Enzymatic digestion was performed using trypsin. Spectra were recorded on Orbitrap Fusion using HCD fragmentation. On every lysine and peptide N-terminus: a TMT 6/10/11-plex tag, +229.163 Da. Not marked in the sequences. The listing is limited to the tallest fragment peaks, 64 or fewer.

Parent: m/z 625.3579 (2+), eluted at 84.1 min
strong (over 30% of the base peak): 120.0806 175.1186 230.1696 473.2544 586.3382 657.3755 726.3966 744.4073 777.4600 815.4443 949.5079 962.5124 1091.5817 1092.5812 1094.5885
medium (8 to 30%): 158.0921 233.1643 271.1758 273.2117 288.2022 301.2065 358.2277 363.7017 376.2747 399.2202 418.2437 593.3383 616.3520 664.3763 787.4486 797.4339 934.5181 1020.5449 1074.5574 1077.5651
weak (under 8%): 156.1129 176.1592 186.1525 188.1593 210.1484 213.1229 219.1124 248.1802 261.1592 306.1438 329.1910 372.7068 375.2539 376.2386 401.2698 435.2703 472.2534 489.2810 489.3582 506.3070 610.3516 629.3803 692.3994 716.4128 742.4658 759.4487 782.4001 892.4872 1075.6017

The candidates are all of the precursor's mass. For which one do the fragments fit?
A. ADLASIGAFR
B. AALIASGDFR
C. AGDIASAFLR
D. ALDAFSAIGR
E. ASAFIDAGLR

Choice C, AGDIASAFLR.

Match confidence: firm, 99%
Fragment annotation:
120.0806  immonium F
158.0921  y1-NH3
175.1186  y1
219.1124  int AF
230.1696  intact tag
233.1643  int FL-CO
261.1592  int FL
271.1758  y2-NH3
273.2117  a1
288.2022  y2
301.2065  b1
306.1438  int SAF
358.2277  b2
418.2437  y3-NH3
435.2703  y3
473.2544  b3
489.2810  y4-NH3
506.3070  y4
586.3382  b4
593.3383  y5
616.3520  precursor-H2O++
629.3803  a5
657.3755  b5
664.3763  y6
716.4128  a6
726.3966  b6-H2O
744.4073  b6
759.4487  y7-H2O
777.4600  y7
787.4486  a7
797.4339  b7-H2O
815.4443  b7
892.4872  y8
934.5181  a8
949.5079  y9
962.5124  b8
1075.6017  b9